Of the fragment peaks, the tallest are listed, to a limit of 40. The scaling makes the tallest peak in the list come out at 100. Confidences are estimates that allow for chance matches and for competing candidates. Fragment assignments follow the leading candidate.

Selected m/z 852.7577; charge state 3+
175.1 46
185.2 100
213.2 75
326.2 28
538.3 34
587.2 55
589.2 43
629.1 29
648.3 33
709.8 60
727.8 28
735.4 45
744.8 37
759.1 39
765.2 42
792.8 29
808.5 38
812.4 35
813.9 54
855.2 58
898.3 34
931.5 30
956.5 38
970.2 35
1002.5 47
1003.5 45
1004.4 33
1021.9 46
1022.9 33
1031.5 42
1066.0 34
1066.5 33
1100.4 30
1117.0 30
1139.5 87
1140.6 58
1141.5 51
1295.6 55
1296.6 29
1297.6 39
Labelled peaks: y1 +R at 175.1 | y5 at 587.2 | y8 +TQD at 931.5 | y9 +A at 1002.5 | y10 +H at 1139.5 | y12 +GV at 1295.6 | y12²⁺ at 648.3 | y18²⁺ at 1021.9 | y19²⁺ +S at 1066.0 | b2 +VI at 213.2 | b3 +L at 326.2 | b13²⁺ at 709.8 | b9-H2O at 956.5 | a2 at 185.2 | y10 isotope at 1140.6 | y12 isotope at 1296.6
Peptide: VILTSN(deam)SEEWTGVHATQDALLDR
Reliability: 90%
Runners-up: none in contention
Elemental formula: C110H174N30O40
Calculated mass: 2555.2504 Da
Mass error: +0.4 ppm
Intensity explained: 47%
Bonds covered: 10 of 22
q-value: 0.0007

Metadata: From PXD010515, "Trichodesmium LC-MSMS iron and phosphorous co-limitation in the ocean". Origin (species): Trichodesmium erythraeum IMS101. Sample details: strain: IMS101. Protease for the digest: trypsin. Run on Orbitrap Fusion. Fragment m/z values are accurate only to about 0.5.